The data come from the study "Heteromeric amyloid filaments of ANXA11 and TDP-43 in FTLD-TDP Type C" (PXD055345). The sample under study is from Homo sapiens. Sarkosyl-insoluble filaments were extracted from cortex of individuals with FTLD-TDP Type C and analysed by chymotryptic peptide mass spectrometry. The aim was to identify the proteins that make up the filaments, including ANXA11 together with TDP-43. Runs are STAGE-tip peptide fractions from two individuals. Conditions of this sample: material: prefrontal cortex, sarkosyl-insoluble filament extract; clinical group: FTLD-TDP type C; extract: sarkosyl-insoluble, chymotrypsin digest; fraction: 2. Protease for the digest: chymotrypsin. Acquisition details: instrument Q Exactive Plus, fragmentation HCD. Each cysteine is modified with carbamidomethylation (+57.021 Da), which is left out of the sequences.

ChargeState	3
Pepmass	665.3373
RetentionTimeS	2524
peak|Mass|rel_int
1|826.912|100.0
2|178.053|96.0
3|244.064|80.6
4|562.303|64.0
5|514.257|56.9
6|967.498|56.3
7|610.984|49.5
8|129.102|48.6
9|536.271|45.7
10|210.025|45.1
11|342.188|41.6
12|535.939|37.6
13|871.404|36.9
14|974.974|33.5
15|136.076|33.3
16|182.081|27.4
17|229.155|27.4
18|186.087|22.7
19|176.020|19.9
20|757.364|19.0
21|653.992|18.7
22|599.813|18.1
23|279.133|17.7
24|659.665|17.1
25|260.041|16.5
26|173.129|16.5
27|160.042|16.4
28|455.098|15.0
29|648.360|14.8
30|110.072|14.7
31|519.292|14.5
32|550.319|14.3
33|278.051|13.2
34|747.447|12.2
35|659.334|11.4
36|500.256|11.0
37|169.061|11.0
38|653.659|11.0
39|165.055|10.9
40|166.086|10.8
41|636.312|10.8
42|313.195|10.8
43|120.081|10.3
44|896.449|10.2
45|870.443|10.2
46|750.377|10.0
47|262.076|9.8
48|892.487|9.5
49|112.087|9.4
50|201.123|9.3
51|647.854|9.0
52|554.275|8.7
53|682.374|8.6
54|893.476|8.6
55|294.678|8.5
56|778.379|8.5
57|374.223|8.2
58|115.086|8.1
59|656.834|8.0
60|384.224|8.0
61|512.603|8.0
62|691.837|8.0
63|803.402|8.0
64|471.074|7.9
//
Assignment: GQRPGPYDRPIGGR[+28.0313]GGYY (confidence 35%); none of these (confidence 65%)
Fragment ions: y(1) at 182.081, y(7) at 757.364, y(8) at 870.443, y(9) at 967.498, y(10)(2+) at 562.303, y(14)(2+) at 778.379, y(15)(2+) at 826.912, b(2) at 186.087, b(3) at 342.188, b(8) at 871.404, b(9)(2+) at 514.257, y(16)-NH3(2+) at 896.449, b(2)-NH3 at 169.061, b(10)-NH3(2+) at 554.275, precursor-H2O(3+) at 659.334, precursor-NH3(3+) at 659.665, immonium R-NH3 at 112.087, immonium Y at 136.076